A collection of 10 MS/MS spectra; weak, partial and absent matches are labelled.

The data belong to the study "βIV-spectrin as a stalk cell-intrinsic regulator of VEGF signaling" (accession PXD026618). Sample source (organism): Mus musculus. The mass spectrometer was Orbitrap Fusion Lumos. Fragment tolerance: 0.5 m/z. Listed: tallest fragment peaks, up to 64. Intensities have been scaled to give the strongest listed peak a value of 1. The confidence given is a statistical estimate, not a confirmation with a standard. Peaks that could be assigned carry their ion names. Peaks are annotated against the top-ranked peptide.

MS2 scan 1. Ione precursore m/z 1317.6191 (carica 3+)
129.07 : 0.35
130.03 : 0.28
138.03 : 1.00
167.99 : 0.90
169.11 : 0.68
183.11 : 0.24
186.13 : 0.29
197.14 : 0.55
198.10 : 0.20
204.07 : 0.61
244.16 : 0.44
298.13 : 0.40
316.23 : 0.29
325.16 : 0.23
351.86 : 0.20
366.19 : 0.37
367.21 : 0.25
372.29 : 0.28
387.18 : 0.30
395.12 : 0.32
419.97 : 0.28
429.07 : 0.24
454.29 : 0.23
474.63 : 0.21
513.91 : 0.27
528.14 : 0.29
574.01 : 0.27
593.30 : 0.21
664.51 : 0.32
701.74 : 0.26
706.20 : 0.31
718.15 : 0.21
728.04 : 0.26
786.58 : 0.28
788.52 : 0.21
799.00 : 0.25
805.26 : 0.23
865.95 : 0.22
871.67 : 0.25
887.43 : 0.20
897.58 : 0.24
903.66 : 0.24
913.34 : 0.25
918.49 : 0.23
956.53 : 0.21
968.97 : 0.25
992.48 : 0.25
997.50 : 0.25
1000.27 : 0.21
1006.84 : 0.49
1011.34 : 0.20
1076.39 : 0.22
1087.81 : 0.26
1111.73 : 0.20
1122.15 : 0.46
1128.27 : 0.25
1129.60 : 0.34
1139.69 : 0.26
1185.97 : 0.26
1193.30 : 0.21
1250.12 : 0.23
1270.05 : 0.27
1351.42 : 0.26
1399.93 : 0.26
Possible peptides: unknown

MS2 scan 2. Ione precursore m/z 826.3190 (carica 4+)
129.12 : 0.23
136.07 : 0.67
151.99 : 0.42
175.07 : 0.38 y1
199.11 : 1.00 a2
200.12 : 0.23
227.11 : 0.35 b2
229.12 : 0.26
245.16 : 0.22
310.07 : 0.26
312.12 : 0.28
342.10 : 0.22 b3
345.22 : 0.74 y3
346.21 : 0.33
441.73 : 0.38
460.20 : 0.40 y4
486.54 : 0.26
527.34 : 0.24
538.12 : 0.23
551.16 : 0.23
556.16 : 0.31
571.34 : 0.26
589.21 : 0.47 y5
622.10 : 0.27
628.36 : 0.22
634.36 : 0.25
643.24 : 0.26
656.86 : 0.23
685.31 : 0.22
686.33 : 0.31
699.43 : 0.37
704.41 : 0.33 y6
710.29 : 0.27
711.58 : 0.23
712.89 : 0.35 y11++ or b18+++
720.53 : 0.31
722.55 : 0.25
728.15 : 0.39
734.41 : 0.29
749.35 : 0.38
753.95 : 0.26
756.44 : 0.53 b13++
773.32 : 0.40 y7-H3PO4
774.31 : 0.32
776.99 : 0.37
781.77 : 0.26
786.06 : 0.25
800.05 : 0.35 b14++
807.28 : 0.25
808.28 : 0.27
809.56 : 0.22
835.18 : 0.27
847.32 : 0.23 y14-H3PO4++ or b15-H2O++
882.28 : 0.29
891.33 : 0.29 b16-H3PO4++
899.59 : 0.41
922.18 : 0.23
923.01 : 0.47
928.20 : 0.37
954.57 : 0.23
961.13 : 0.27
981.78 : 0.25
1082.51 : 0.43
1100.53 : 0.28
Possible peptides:
1) ILDELDKEDSTHDSLS[Phospho]QES[Phospho]ES[Phospho]DEDGIR, 35%
2) ILDELDKEDS[Phospho]THDSLSQES[Phospho]ES[Phospho]DEDGIR, 25%
3) ILDELDKEDST[Phospho]HDSLSQES[Phospho]ES[Phospho]DEDGIR, 10%
The fragments leave the site open.

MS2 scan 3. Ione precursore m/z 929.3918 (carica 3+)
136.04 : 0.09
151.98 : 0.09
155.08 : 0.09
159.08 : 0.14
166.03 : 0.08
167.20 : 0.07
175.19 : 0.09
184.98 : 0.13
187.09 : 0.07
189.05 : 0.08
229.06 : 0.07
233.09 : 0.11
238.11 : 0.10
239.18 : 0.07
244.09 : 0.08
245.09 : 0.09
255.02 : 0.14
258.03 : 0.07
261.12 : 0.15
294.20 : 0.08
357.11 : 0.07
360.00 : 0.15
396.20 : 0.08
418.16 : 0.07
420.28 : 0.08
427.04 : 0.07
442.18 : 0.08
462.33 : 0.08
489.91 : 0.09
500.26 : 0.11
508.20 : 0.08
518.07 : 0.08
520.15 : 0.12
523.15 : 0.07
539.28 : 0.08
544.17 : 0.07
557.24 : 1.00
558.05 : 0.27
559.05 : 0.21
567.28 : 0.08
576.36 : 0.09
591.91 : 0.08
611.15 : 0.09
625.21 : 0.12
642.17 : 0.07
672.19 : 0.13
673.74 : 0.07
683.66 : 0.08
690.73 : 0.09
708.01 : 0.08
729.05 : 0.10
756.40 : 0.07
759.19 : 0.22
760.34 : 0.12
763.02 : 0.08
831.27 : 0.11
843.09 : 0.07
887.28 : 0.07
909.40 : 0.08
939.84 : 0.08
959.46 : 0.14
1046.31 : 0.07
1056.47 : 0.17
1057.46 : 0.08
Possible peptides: no confident match

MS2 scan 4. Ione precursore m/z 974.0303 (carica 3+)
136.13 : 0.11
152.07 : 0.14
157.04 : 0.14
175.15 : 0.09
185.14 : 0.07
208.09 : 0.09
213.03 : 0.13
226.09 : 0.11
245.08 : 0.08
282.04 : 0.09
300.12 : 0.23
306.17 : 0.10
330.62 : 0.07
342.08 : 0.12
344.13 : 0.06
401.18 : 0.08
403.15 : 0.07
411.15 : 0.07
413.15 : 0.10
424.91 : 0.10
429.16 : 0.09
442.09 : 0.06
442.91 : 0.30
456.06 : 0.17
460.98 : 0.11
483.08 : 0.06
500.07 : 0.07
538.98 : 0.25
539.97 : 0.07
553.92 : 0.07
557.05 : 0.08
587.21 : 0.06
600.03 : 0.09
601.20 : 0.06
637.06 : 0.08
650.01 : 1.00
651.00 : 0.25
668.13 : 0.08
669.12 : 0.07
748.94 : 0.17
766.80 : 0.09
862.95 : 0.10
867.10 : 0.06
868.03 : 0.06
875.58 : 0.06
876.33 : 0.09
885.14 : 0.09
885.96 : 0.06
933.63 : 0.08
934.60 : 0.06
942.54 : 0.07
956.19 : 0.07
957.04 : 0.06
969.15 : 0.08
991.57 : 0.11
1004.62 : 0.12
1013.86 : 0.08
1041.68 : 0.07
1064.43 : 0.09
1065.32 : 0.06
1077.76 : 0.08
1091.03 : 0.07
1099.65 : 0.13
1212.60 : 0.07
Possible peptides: unassigned

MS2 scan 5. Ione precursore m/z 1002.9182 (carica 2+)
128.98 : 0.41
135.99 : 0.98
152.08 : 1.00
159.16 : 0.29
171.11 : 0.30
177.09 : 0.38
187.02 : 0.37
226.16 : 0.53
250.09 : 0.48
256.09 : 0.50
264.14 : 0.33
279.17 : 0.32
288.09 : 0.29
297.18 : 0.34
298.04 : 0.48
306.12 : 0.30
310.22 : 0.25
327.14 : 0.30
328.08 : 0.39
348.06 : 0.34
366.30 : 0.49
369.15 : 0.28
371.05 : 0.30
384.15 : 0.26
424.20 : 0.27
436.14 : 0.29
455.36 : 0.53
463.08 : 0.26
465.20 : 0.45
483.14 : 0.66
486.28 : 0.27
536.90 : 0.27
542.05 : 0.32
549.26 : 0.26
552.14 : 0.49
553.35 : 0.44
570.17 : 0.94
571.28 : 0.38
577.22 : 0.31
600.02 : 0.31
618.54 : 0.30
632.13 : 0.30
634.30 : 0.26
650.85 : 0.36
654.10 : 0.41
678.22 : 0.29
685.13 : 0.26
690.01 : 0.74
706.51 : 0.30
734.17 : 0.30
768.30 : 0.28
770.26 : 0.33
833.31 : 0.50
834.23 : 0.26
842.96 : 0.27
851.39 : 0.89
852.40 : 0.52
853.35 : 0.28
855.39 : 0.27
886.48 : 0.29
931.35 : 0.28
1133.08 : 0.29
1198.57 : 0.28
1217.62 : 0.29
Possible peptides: no reliable match

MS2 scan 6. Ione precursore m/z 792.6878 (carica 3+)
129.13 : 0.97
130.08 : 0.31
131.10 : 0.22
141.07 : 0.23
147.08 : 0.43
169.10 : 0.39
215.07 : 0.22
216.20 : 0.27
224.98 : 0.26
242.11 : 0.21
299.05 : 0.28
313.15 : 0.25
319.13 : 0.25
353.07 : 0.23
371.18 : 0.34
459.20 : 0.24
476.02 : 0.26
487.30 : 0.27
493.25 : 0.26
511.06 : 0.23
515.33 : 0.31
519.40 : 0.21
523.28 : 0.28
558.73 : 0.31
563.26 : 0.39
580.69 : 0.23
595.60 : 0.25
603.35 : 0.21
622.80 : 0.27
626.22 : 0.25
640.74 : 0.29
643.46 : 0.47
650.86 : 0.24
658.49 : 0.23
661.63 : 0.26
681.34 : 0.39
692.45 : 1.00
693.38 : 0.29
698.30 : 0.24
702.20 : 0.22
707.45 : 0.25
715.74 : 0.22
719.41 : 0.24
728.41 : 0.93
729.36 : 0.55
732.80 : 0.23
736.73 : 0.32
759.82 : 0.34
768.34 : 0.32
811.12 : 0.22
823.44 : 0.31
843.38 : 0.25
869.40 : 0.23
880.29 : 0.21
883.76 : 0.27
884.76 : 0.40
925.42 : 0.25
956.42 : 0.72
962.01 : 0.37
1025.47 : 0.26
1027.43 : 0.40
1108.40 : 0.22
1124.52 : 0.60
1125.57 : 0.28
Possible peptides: none found

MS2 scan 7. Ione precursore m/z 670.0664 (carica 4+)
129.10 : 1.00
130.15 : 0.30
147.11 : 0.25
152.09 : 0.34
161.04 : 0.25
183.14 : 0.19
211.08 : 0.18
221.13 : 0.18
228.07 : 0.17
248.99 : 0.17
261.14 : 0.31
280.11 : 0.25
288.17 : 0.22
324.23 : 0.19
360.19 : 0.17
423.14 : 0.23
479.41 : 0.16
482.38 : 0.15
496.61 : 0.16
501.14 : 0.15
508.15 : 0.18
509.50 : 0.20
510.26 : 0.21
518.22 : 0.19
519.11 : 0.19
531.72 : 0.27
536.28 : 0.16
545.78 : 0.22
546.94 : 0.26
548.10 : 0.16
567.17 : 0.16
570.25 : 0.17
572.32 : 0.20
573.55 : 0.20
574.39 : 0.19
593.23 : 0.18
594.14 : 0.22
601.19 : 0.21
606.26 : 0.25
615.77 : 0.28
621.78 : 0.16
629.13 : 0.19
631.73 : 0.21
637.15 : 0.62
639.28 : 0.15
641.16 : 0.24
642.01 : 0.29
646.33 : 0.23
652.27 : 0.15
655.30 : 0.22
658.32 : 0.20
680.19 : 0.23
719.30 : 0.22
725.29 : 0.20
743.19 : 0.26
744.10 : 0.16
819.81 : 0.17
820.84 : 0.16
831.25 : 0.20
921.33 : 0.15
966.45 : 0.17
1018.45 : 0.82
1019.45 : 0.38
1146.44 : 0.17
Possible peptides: none found

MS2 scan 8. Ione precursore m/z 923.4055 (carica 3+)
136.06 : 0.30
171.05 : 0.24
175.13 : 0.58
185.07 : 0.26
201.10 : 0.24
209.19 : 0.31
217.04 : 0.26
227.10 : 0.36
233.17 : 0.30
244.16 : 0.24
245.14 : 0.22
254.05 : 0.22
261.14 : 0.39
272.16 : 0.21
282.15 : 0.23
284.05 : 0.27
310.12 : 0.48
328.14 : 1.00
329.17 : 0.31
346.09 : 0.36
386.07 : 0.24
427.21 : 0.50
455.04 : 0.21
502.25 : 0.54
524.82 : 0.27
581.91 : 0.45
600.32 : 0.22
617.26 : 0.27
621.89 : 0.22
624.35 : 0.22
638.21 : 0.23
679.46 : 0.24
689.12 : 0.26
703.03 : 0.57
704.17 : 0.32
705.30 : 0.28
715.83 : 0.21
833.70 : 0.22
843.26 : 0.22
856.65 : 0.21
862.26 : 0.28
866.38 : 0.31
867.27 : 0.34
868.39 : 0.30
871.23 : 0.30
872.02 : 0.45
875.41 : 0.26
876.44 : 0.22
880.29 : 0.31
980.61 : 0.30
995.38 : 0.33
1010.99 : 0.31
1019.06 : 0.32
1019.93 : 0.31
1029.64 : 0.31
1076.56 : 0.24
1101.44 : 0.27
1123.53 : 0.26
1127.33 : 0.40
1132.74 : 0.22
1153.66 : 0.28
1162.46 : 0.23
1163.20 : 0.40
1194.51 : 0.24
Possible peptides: unidentified

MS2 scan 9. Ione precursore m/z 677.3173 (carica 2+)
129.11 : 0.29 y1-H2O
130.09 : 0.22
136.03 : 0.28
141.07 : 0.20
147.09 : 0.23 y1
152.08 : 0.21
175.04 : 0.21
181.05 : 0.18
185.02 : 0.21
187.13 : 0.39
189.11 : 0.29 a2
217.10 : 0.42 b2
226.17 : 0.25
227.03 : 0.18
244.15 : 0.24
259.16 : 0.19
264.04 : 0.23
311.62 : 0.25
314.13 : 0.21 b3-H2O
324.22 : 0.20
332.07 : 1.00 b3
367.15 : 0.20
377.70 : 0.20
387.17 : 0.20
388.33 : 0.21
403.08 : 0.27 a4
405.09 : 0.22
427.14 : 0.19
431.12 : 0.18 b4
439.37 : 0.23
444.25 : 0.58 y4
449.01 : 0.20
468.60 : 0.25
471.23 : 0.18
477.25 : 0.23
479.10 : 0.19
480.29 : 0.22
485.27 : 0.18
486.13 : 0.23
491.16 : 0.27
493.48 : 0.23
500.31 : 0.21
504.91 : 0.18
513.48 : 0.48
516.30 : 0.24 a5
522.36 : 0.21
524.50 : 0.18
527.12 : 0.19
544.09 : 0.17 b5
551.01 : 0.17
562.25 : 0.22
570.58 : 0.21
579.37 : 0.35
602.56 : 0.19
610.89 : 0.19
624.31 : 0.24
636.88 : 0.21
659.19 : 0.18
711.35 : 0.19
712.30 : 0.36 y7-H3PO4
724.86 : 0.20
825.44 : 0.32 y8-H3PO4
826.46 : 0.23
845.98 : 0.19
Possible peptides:
1) SEDVLAQS[Phospho]PLSK, 98%

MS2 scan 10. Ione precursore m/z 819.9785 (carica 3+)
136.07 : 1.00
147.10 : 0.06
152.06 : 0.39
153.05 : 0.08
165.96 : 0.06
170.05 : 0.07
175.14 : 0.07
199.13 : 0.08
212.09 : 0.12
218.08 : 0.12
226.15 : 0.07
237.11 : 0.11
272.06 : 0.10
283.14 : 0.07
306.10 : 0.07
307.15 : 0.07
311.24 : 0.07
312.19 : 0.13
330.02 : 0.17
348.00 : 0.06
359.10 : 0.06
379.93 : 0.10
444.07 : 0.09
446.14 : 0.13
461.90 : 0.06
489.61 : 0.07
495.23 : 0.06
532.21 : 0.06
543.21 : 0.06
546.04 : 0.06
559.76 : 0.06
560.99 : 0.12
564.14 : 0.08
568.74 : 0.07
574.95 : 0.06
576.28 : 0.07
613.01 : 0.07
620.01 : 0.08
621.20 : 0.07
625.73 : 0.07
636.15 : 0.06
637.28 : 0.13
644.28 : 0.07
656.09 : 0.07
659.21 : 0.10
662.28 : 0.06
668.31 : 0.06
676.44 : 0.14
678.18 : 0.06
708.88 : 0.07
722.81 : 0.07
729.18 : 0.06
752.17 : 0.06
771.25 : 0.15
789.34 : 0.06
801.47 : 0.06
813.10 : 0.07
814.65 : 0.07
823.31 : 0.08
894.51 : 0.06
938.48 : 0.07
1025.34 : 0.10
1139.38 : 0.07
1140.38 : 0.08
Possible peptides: none found